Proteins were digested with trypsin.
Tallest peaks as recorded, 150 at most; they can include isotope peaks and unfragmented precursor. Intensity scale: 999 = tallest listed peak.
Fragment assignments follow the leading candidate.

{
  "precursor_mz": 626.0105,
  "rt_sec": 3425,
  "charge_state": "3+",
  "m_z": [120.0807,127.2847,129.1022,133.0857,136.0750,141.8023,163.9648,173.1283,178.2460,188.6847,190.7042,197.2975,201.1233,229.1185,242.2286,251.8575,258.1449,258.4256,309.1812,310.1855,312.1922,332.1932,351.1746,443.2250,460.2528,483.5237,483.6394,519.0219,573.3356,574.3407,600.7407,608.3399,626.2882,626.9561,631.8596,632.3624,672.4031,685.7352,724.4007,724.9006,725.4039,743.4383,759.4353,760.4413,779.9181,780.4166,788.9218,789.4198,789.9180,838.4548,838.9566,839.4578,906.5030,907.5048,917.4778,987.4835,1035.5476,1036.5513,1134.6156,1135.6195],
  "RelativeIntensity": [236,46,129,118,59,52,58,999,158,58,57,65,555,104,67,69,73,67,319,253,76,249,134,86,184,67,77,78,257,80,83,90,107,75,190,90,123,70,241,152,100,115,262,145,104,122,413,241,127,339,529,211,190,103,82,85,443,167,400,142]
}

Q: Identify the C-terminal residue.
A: Lysine, K.

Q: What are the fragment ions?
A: y3 at 332.1932; y4 at 460.2528; y5 at 573.3356; y6 at 672.4031; y7 at 759.4353; y8 at 906.5030; y9 at 1035.5476; y10 at 1134.6156; y11++ at 631.8596; y13++ at 724.4007; y14++ at 788.9218; y15++ at 838.4548; b2 at 201.1233; y1-H2O at 129.1022; y2-NH3 at 258.1449; y4-NH3 at 443.2250; y14-H2O++ at 779.9181; a2 at 173.1283; int(VE) at 229.1185; F immonium at 120.0807; y5 iso1 at 574.3407; y11++ iso1 at 632.3624; y13++ iso1 at 724.9006; y13++ iso2 at 725.4039; y7 iso1 at 760.4413; y14-H2O++ iso1 at 780.4166; y14++ iso1 at 789.4198; y14++ iso2 at 789.9180; y15++ iso1 at 838.9566; y15++ iso2 at 839.4578; y8 iso1 at 907.5048; y9 iso1 at 1036.5513; y10 iso1 at 1135.6195

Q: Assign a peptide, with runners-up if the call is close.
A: {"SLVEGQKVEFSVIQGQK": "99%"}